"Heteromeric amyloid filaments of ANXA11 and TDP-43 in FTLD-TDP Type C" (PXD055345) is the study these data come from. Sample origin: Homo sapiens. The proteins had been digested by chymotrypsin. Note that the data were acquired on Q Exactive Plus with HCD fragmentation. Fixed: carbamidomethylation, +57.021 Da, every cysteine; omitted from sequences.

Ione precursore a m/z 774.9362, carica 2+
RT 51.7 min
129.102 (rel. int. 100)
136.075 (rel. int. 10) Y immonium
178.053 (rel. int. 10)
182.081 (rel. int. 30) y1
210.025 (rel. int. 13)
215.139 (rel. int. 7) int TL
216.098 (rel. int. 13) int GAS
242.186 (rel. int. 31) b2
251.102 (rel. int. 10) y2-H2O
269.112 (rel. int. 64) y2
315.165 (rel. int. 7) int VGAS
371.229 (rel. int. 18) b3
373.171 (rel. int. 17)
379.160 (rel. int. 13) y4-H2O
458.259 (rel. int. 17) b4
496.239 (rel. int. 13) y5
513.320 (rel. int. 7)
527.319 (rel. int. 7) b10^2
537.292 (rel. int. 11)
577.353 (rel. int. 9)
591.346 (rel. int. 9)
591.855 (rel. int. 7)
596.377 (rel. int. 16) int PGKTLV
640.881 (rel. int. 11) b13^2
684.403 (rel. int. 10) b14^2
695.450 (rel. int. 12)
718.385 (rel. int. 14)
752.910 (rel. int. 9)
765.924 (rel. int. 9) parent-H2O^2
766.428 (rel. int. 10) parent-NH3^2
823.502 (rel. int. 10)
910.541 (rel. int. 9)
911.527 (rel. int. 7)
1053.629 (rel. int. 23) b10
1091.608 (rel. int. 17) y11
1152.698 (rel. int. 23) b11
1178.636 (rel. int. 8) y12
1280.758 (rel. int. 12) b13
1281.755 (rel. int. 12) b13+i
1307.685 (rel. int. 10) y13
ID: LKESPGKTLVVGASY
Probability: 99%
Other candidates: n/a
Formula: C70H117N17O22
Monoisotopic mass: 1547.8559 Da
Precursor error: +1.3 ppm
From protein: Thioredoxin reductase 2, mitochondrial (TXNRD2, Q9NNW7)
Position in protein: 214-228
Neutral mass: 1547.858 Da
Order not shown by the fragments: L1-K2, P5-V10, G12-A13